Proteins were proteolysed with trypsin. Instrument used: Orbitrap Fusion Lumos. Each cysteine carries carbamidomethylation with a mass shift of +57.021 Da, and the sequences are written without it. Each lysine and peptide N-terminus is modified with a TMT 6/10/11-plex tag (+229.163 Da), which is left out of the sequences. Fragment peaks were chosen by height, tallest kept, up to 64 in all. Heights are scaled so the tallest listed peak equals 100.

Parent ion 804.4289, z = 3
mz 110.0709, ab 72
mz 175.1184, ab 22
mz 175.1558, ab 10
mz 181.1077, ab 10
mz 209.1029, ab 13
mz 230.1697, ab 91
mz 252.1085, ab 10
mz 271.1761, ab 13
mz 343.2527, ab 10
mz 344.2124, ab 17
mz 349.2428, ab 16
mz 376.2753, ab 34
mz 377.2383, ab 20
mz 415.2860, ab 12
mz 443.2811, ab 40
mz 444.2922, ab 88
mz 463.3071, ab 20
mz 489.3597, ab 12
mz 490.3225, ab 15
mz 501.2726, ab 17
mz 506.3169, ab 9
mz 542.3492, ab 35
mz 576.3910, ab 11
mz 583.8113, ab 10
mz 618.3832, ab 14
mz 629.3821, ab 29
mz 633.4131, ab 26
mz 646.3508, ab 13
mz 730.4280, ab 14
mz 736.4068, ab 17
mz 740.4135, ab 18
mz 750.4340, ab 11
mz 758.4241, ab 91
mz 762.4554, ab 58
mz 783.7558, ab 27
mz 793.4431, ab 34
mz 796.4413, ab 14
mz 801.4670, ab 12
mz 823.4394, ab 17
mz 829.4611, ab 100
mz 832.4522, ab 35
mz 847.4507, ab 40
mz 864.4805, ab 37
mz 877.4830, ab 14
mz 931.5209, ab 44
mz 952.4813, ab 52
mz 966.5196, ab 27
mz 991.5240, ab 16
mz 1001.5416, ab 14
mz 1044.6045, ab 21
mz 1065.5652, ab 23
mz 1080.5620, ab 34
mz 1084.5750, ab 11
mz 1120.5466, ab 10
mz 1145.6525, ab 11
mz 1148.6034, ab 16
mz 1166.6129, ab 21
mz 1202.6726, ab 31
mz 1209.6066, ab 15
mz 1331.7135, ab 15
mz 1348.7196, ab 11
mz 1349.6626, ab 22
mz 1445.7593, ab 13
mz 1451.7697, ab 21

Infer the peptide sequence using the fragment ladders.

The 3+ precursor at m/z 804.4289 corresponds to a neutral mass of 2410.265 Da.

y ladder (C-terminus first), start = water + proton (19.018):
y1 175.1184: +156.1006 = R
y(n) 444.2922: +269.1738 = a gap (could be L/I + R, in either order)
y(n) 646.3508: +202.0586 = a gap (could be A + M, or D + S, in either order)
y(n) 832.4522: +186.1014 = a gap (could be S + V, in either order)
y(n) 931.5209: +99.0687 = V
y(n) 1044.6045: +113.0836 = L/I
y(n) 1145.6525: +101.0480 = T
y(n) 1202.6726: +57.0201 = G
y(n) 1331.7135: +129.0409 = E
y(n) 1445.7593: +114.0458 = N
Delta (MH+ - last y): 965.51 = an unread stretch

Series: b; read from: N-terminus; start: a proton (1.007):
b1 344.2124: +343.2051 = N with the terminal +229.16
b2 443.2811: +99.0687 = V
b3 542.3492: +99.0681 = V
b4 629.3821: +87.0329 = S
b5 758.4241: +129.0420 = E
b6 829.4611: +71.0370 = A
b7 966.5196: +137.0585 = H
b8 1080.5620: +114.0424 = N
b9 1209.6066: +129.0446 = E

What the steps support is NVVSEAHNEGTLV{186.1014}{202.0586}{269.1738}R; they leave the rest open. Leu and Ile weigh the same, so both are written L.

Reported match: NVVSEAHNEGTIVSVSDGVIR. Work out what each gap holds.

SV weighs 186.100, for the gap of 186.1014.
SD weighs 202.059, for the gap of 202.0586.
GVI weighs 269.174, for the gap of 269.1738.
Peptide mass: 2410.266 Da (calculated).

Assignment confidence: very high
Ions assigned:
175.1184 → y1
444.2922 → y4
646.3508 → y6
832.4522 → y8
931.5209 → y9
1044.6045 → y10
1145.6525 → y11
1202.6726 → y12
1331.7135 → y13
1445.7593 → y14
344.2124 → b1
443.2811 → b2
542.3492 → b3
629.3821 → b4
758.4241 → b5
829.4611 → b6
966.5196 → b7
1080.5620 → b8
1209.6066 → b9
271.1761 → y2-17
740.4135 → b5-18
1349.6626 → b11-18
415.2860 → a2
730.4280 → a5
801.4670 → a6
181.1077 → internal-AH-28
209.1029 → internal-AH
252.1085 → internal-HN
110.0709 → immonium H
230.1697 → intact tag